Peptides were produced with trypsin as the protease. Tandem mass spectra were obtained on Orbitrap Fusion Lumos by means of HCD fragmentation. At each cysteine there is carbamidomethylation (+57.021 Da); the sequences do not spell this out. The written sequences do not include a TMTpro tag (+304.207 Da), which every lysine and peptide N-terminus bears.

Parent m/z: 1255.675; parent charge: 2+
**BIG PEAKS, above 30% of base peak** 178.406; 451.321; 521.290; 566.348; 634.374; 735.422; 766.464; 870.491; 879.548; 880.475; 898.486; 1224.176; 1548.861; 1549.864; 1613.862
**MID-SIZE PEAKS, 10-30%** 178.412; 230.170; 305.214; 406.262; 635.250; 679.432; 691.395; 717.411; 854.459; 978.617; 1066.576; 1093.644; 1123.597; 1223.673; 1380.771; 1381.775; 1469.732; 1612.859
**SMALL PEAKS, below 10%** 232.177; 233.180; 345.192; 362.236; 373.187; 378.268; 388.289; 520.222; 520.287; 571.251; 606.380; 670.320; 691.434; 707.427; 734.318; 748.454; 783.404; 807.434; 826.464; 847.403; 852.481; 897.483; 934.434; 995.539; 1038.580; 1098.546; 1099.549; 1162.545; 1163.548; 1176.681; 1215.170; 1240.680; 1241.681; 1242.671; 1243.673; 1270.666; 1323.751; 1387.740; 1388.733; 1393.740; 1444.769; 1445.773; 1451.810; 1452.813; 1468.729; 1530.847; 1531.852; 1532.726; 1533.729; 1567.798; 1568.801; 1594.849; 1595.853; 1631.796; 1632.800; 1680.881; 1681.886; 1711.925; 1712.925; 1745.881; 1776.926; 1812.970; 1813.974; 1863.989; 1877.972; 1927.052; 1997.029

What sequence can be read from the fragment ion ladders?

The precursor's neutral mass is 2509.335 Da, given m/z 1255.675 and charge 2+.

Beginning at water plus a proton (19.018), read the y ions from the C-terminus:
y1 451.321: +432.303 = K(+304.21)
y2 566.348: +115.027 = D
y3 679.432: +113.084 = L/I
y4 766.464: +87.032 = S
y5 879.548: +113.084 = L/I
y6 978.617: +99.069 = V
y7 1093.644: +115.027 = D
y8 1240.680: +147.036 = M(+15.99)
y9 1387.740: +147.060 = F
y10 1444.769: +57.029 = G
y12 1612.859: +168.090 = perhaps A + P (order unknown)
Last y ion to MH+: 897.48 = a gap (residues unknown)

b ions: N-terminus first, starting mass one proton (1.007):
b1 406.262: +405.255 = T with the terminal +304.21
b2 521.290: +115.028 = D
b3 634.374: +113.084 = L/I
b4 735.422: +101.048 = T
b5 898.486: +163.064 = Y
b6 995.539: +97.053 = P
b7 1066.576: +71.037 = A
b8 1123.597: +57.021 = G
b9 1270.666: +147.069 = F
b11 1532.726: +262.060 = perhaps D + M(+15.99) (order unknown)
b12 1631.796: +99.070 = V

Peptide: TDITYPAGFM[Oxidation]DVISIDK | calculated mass: 2509.327 Da. The masses do not tell L from I, so that choice is not read from the ladders.

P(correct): 99%
Ion assignments: whole tag = 305.214, int PAGF = 373.187, a1 = 378.268, b1 = 406.262, y1 = 451.321, int PAGFM[Oxidation] = 520.222, b2 = 521.290, y2 = 566.348, a3 = 606.380, b3 = 634.374, int PAGFM[Oxidation]D = 635.250, y3 = 679.432, a4 = 707.427, b4-H2O = 717.411, b4 = 735.422, y4-H2O = 748.454, y4 = 766.464, a5 = 870.491, y5 = 879.548, b5-H2O = 880.475, b5 = 898.486, y6 = 978.617, b6 = 995.539, a7 = 1038.580, b7 = 1066.576, y7 = 1093.644, b8 = 1123.597, y8-CH4SO = 1176.681, p-CH4SO^2+ = 1223.673, y8 = 1240.680, y8 isotope = 1241.681, a9 = 1242.671, a9 isotope = 1243.673, b9 = 1270.666, y9-CH4SO = 1323.751, y10-CH4SO = 1380.771, y10-CH4SO isotope = 1381.775, y9 = 1387.740, y9 isotope = 1388.733, y10 = 1444.769, y10 isotope = 1445.773, y11-CH4SO = 1451.810, y11-CH4SO isotope = 1452.813, b11-CH4SO = 1468.729, b11-CH4SO isotope = 1469.732, b11 = 1532.726, b11 isotope = 1533.729, y12-CH4SO = 1548.861, y12-CH4SO isotope = 1549.864, b12-CH4SO = 1567.798, b12-CH4SO isotope = 1568.801, y12-H2O = 1594.849, y12-H2O isotope = 1595.853, y12 = 1612.859, y12 isotope = 1613.862, b12 = 1631.796, b13-CH4SO = 1680.881, y13-CH4SO = 1711.925, y13-CH4SO isotope = 1712.925, y14-CH4SO = 1812.970, y14-CH4SO isotope = 1813.974